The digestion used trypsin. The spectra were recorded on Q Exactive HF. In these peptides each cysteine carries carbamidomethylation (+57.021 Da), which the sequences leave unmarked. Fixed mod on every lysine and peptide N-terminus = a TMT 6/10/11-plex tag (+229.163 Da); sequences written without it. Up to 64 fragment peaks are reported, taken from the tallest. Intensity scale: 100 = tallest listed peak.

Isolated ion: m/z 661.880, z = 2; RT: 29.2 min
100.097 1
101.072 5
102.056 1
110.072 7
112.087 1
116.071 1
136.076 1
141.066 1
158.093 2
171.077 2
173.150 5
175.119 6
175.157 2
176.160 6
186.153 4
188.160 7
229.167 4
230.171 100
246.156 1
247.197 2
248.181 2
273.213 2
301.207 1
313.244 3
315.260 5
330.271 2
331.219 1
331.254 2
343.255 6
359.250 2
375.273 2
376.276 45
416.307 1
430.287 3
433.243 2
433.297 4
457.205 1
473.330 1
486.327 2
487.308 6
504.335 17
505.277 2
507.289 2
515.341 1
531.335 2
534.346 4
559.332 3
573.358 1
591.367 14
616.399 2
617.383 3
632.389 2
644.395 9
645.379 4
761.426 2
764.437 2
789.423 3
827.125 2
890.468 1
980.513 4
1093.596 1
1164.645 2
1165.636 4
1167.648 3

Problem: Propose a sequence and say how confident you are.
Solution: LSETETGK (confidence 90%)

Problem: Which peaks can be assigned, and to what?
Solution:
  102.056 imm E
  230.171 tag ion
  315.260 a1
  343.255 b1
  359.250 y1-NH3
  376.276 y1
  430.287 b2
  433.297 y2
  531.335 a3
  534.346 y3
  559.332 b3
  645.379 y4-H2O
  761.426 a5
  764.437 y5
  789.423 b5
  890.468 b6
  980.513 y7

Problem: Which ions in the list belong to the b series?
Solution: b1, b2, b3, b5 and b6.